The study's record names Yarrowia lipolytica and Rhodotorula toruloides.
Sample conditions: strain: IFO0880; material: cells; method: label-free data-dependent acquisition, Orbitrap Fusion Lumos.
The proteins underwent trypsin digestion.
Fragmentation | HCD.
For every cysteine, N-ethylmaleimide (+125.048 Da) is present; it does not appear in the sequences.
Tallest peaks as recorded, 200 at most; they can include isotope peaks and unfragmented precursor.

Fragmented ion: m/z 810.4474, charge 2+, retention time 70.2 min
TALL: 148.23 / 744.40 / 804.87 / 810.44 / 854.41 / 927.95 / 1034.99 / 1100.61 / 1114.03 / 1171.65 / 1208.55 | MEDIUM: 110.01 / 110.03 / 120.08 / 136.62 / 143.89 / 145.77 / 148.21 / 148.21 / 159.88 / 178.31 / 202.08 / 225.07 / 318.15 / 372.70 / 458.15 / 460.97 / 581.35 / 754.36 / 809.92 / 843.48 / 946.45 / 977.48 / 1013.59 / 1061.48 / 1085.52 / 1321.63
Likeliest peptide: YTALASGIVYGIVHR (90%)
PTMs: none | Elemental formula: C75H118N20O20 | Mass error: -1.8 ppm | Share of listed intensity explained: 27% | Bond coverage: 6 of 14
Peak annotations:
581.35 y5
744.40 y6
843.48 y7
1013.59 y9
1100.61 y10
1171.65 y11
318.15 b3-H2O
Likely co-fragmented peptide: SNGTDVFVTGEIFDSDPAGSERK (3+, m/z 810.05): b2 202.08, y9 946.45, y10 1061.48, y11 1208.55, y12 1321.63